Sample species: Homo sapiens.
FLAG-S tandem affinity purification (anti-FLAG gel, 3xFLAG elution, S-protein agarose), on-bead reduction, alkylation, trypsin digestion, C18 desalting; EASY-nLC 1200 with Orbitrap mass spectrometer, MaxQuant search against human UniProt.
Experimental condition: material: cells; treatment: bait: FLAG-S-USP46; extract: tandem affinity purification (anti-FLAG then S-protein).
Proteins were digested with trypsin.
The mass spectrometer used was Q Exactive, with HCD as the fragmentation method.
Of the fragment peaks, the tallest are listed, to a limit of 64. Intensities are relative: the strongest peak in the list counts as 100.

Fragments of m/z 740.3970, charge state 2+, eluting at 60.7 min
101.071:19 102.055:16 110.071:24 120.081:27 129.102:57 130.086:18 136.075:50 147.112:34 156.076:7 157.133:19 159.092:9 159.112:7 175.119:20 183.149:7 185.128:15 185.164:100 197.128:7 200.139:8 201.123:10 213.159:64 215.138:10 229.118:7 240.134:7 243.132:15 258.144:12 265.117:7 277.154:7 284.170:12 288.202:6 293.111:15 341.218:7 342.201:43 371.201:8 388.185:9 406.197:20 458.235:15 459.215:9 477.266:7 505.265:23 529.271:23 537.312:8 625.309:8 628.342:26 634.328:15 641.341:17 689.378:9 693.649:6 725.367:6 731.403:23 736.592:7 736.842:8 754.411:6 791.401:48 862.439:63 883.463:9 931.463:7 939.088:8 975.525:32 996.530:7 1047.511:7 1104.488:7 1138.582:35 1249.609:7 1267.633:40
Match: VIQ[+0.9840]YLAYVASSHK
Estimated confidence: confident
Elemental formula: C69H106N16O20 | Share of listed intensity explained: 73%
Ion assignments:
101.071 19 ?
102.055 16 ?
110.071 24 Imm-H
120.081 27 ?
129.102 57 y1-H2O
130.086 18 y1-NH3
136.075 50 Imm-Y
147.112 34 y1
156.076 7 ?
157.133 19 LA-CO internal
159.092 9 ?
159.112 7 ?
175.119 20 ?
183.149 7 ?
185.128 15 LA internal
185.164 100 a2
197.128 7 ?
200.139 8 ?
201.123 10 ?
213.159 64 b2
215.138 10 IQ[+0.9840]-CO internal
229.118 7 ?
240.134 7 VAS-H2O internal
243.132 15 IQ[+0.9840] internal
258.144 12 VAS internal
265.117 7 Q[+0.9840]Y-CO internal
277.154 7 YL internal
284.170 12 y2
288.202 6 ?
293.111 15 Q[+0.9840]Y internal
341.218 7 ?
342.201 43 b3
371.201 8 y3
388.185 9 ?
406.197 20 IQ[+0.9840]Y internal
458.235 15 y4
459.215 9 ?
477.266 7 a4
505.265 23 b4
529.271 23 y5
537.312 8 ?
625.309 8 y11-H2O++
628.342 26 y6
634.328 15 ?
641.341 17 ?
689.378 9 b6
693.649 6 ?
725.367 6 ?
731.403 23 ?
736.592 7 ?
736.842 8 ?
754.411 6 ?
791.401 48 y7
862.439 63 y8
883.463 9 ?
931.463 7 ?
939.088 8 ?
975.525 32 y9
996.530 7 ?
1047.511 7 ?
1104.488 7 ?
1138.582 35 y10
1249.609 7 y11-H2O
1267.633 40 y11